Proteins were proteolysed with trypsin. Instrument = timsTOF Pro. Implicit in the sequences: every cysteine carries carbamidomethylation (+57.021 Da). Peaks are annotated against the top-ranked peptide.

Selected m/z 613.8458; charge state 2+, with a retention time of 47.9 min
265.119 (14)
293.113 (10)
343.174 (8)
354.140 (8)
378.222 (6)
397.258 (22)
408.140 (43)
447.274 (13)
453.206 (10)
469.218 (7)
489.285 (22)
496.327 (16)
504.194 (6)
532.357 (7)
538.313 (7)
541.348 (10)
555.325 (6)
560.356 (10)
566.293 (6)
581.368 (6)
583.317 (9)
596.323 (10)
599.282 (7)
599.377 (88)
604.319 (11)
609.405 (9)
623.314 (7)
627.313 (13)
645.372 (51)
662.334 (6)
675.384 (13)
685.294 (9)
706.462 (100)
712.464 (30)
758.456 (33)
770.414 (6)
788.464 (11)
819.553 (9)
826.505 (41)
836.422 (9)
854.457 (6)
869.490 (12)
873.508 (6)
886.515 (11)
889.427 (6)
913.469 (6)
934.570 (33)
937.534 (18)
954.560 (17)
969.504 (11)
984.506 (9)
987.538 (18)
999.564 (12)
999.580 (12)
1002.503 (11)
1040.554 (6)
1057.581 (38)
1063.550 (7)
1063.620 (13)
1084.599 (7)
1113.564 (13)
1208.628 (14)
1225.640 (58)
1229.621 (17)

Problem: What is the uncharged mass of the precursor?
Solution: (m/z − 1.00728) × 2 = 1225.677 Da.

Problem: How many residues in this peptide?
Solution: It has 10 residues.

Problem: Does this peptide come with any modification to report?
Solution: Negative.

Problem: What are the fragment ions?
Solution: 397.26 -> y3 +HIK; 496.33 -> y4 +V; 609.41 -> y5 +I; 706.46 -> y6 +P; 819.55 -> y7 +L; 934.57 -> y8 +D; 1063.62 -> y9 +E; 293.11 -> b2 +YE; 408.14 -> b3 +D; 265.12 -> a2; 447.27 -> int(PIVH); 560.36 -> int(PIVHI)

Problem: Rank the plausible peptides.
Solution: YEDLPIVHIK, high, 99%
Probable second peptide in the scan: AAEQNLPELLK, charge 2, m/z 613.34; its peaks: 599.38 -> y5; 627.31 -> b6; 712.46 -> y6; 826.51 -> y7; 954.56 -> y8